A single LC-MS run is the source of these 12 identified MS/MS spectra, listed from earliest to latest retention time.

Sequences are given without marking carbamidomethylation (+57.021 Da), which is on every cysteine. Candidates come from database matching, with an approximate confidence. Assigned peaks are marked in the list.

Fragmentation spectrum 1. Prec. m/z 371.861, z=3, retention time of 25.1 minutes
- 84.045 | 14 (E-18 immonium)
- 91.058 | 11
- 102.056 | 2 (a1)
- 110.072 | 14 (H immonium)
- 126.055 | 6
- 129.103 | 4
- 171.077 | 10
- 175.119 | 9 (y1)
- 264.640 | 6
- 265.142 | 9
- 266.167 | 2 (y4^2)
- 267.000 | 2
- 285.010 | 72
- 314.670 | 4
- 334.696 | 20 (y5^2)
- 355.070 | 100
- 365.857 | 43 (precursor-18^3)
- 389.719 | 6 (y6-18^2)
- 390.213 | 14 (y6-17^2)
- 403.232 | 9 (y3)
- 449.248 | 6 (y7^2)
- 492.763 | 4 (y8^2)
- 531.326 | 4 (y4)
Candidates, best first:
1) ESTQHKLDR (99%)
Mods: none; Stretches of unproven order: T3-Q4, L7-D8

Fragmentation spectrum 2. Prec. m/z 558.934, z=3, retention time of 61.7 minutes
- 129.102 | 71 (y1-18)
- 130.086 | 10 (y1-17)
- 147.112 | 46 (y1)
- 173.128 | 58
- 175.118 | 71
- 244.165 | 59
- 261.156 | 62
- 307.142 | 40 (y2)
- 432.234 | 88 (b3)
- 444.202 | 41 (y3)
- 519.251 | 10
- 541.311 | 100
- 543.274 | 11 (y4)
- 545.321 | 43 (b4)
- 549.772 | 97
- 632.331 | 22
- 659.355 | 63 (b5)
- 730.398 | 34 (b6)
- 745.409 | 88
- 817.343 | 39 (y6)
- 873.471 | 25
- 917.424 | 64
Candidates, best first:
1) RFQINAQNCVHCK (99%)
Mods: only the fixed ones; Stretches of unproven order: R1-Q3, N8-C9

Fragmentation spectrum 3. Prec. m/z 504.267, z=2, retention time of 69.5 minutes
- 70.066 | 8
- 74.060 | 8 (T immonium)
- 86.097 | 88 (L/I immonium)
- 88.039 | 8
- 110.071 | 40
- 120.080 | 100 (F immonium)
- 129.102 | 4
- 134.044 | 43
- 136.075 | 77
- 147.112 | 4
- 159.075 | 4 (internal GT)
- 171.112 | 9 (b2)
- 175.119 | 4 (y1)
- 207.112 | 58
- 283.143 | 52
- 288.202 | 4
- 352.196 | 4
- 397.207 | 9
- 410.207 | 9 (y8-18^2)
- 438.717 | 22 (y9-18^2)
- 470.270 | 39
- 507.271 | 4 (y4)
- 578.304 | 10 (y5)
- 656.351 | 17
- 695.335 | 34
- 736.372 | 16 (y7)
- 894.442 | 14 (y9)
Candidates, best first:
1) LGTGTANFAR (99%)
Mods: none; Stretches of unproven order: G4-T5, N7-A9

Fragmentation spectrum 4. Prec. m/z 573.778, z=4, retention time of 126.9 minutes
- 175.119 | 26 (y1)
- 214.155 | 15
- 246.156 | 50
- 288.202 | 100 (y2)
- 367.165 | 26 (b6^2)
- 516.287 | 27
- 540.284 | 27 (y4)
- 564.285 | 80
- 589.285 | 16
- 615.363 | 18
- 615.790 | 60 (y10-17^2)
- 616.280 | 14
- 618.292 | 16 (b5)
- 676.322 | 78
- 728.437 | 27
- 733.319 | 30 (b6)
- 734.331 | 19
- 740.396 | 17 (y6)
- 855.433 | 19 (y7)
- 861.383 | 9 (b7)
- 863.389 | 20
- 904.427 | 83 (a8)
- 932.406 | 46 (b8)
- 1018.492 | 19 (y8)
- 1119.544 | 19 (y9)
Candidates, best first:
1) FREANDQAIQTYDSLHDLR (99%)
Mods: none; Stretches of unproven order: F1-N5, I9-Q10, S14-L15, H16-D17

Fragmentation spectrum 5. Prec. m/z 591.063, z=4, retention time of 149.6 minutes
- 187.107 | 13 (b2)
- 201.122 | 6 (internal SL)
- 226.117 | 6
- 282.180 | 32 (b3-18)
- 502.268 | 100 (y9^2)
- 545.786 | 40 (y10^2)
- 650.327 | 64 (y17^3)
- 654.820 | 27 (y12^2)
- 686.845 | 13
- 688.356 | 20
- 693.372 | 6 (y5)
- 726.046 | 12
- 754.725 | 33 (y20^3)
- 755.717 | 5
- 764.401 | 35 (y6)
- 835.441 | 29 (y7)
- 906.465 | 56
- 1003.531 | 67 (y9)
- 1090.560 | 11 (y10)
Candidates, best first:
1) VSLIHFDKLSMSPAAADRFQK (99%)
Mods: none; Stretches of unproven order: H5-L9, S10-M11, P13-A14, D17-K21

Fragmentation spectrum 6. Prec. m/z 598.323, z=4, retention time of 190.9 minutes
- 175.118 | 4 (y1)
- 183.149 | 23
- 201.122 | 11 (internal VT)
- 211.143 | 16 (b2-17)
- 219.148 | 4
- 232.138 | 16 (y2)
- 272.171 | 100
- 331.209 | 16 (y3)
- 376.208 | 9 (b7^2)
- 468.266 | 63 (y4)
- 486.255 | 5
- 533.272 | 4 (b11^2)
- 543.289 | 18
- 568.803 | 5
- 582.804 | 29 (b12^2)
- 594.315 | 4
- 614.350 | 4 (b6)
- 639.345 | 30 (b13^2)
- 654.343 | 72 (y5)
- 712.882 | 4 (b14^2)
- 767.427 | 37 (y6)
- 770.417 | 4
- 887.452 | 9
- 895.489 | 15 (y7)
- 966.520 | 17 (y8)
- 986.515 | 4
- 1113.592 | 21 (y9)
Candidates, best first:
1) KVTDAVHAEGGVIFAQLWHVGR (99%)
Mods: none; Stretches of unproven order: K1-V6, A8-G11

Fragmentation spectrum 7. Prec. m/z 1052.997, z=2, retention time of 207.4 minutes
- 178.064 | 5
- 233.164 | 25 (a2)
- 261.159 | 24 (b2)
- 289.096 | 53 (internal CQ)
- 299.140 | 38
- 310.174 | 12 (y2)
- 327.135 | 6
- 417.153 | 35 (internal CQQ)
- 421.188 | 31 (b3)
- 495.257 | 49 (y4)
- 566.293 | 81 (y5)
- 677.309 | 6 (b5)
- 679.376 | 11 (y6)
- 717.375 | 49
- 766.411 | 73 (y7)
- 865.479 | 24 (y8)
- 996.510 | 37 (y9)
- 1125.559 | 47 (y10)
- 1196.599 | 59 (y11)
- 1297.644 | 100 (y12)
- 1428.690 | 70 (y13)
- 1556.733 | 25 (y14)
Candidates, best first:
1) IFCQQMTAEMVSIAGQYK (99%)
Mods: only the fixed ones; Stretches of unproven order: I1-F2, G15-Q16, Y17-K18

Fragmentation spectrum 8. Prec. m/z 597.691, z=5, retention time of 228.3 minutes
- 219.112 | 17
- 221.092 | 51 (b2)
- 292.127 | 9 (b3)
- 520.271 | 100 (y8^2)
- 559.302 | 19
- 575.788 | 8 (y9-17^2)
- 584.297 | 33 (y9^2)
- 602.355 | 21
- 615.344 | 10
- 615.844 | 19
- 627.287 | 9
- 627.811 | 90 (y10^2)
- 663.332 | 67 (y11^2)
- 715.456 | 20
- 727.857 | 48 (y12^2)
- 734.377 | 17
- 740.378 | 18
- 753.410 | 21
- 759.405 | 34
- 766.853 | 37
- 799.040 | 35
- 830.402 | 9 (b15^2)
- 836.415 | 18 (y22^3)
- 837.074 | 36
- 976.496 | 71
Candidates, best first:
1) GYAWLDTGTHDSLLEASQYIATMERR (90%)
Mods: none; Stretches of unproven order: G1-Y2, L5-L14, Y19-R26

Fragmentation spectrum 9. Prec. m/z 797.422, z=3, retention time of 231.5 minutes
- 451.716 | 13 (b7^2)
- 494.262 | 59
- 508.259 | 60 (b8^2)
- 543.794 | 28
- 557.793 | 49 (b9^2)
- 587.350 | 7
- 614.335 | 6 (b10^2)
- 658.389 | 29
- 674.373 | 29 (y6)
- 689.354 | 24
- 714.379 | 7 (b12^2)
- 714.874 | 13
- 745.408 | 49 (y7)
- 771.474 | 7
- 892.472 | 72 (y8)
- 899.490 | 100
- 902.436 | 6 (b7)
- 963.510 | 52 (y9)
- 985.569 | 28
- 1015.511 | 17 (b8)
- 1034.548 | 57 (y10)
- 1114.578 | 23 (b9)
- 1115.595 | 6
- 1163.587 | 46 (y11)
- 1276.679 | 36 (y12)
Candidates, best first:
1) AKRAECWIVLEAAFAAEEVVK (90%)
Mods: only the fixed ones; Stretches of unproven order: A1-W7, A16-K21

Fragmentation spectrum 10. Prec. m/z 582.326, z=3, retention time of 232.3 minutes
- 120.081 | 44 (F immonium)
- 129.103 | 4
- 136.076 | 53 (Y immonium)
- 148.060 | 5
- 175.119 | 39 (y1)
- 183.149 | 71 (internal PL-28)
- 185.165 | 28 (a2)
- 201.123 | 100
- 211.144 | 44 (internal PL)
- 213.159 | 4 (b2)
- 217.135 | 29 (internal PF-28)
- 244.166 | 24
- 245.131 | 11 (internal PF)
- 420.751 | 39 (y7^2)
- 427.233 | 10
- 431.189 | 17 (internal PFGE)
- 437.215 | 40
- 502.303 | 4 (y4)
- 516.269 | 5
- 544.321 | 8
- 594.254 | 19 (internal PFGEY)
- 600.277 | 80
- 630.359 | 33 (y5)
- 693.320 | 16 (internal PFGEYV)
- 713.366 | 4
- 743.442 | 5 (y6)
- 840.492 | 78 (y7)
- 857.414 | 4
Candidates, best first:
1) LVPFGEYVPLQDVLR (90%)
Mods: none; Stretches of unproven order: L1-V2, P3-V8, D12-L14

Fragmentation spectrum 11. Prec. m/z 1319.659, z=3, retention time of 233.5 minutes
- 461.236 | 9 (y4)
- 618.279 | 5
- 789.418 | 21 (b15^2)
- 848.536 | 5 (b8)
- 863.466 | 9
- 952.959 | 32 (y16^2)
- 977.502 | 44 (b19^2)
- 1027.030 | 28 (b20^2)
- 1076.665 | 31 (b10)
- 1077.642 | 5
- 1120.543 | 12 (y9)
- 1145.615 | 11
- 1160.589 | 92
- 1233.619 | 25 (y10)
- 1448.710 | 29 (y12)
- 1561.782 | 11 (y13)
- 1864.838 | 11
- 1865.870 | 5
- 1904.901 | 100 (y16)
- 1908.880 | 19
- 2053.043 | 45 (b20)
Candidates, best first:
1) AKVSLVHIVEPMAMAFGGDVPMDLSQLQQQQFDQAK (90%)
Mods: none; Stretches of unproven order: A1-I8, V9-E10, P11-A15, F16-D19, P21-D23, S25-Q26, Q28-F32, D33-K36

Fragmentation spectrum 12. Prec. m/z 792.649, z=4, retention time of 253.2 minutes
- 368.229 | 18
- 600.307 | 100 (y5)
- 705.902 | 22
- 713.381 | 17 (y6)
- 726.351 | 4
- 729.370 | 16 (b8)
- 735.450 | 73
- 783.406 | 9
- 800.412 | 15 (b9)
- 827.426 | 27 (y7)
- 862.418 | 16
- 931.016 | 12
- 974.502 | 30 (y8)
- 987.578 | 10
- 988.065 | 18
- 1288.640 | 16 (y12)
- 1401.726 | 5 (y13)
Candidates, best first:
1) LAETGSAVAFCPTSNLFLGSGLFNLPQAER (90%)
Mods: only the fixed ones; Stretches of unproven order: L1-V8, F10-F17, G19-L22, P26-R30

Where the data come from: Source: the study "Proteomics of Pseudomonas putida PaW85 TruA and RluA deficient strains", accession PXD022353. The material is from Pseudomonas putida KT2440. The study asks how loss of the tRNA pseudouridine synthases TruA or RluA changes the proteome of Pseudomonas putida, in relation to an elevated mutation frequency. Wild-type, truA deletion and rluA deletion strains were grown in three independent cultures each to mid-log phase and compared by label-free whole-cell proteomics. Sample details: strain: PaW85 (KT2440 isogenic); material: whole cells; genotype: rluA deletion; medium: M9 glucose + casamino acids; time: mid-log phase. For digestion, trypsin was used. Note that the instrument was LTQ Orbitrap XL.